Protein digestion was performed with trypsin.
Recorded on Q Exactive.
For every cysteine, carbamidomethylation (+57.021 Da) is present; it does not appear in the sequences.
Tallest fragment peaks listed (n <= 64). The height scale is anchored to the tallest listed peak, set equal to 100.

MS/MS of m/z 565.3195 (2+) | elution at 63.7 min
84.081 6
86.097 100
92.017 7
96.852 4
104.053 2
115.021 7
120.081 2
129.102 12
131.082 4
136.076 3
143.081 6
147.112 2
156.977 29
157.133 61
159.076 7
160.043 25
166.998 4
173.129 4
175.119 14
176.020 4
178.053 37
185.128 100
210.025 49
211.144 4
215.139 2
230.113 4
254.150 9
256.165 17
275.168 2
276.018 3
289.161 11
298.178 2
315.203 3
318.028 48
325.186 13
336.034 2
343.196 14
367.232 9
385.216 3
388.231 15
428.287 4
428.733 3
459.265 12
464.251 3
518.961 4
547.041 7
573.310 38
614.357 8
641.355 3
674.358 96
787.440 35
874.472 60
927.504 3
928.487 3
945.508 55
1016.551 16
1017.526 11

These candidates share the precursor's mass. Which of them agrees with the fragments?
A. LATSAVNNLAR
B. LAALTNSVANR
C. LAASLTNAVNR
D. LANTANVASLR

C fits best.

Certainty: 0.99
Fragment assignments:
ion	m/z
immonium L/I	86.10
internal-AS-28	131.08
internal-AA	143.08
a2	157.13
internal-AS	159.08
y1	175.12
b2	185.13
internal-LT	215.14
internal-AAS	230.11
b3	256.17
y2	289.16
a4	315.20
b4-18	325.19
b4	343.20
y7-18^2+	385.22
y3	388.23
y8-18^2+	428.73
y4	459.27
y9-18^2+	464.25
y5	573.31
y6	674.36
y7	787.44
y8	874.47
y9-18	927.50
y9-17	928.49
y9	945.51
y10	1016.55